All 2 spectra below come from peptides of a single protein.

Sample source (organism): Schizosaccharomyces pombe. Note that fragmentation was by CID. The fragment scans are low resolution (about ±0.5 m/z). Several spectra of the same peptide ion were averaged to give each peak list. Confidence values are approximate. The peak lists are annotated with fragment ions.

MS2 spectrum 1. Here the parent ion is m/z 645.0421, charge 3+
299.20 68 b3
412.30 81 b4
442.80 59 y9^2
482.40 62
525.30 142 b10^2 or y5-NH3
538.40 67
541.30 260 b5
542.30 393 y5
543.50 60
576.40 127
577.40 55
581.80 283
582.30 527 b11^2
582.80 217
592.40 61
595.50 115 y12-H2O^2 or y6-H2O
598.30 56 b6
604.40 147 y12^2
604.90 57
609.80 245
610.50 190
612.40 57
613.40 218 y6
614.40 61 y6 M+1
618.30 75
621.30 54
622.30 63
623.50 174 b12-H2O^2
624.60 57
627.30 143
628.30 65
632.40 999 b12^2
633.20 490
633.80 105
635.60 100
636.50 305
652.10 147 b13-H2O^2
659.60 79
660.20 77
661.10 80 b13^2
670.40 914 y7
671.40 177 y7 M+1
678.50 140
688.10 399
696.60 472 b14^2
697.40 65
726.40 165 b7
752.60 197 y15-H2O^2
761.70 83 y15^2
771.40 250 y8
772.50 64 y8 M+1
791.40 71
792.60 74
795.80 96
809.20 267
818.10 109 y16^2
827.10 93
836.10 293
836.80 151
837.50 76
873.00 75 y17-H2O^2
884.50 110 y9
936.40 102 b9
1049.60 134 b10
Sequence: AVQIEGQPIILTGAPALNK
Conf.: 0.99

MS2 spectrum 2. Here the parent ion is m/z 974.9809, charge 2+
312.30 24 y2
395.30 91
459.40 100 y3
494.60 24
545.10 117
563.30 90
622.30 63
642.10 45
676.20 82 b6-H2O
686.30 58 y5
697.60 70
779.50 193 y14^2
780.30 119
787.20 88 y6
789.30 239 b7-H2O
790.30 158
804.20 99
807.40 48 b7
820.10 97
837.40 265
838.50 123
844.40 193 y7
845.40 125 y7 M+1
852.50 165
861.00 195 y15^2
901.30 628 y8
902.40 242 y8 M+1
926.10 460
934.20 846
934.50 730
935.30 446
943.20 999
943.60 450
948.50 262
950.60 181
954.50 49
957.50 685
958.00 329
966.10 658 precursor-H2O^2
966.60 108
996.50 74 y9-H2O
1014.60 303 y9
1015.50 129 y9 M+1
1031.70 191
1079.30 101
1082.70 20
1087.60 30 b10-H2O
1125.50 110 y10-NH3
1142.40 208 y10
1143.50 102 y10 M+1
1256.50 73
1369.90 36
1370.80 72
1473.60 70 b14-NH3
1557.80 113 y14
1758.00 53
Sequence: EVYTSNLQLGGTQVM(ox)HR
Conf.: 0.99

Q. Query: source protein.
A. Acetyl-CoA carboxylase (cut6, P78820).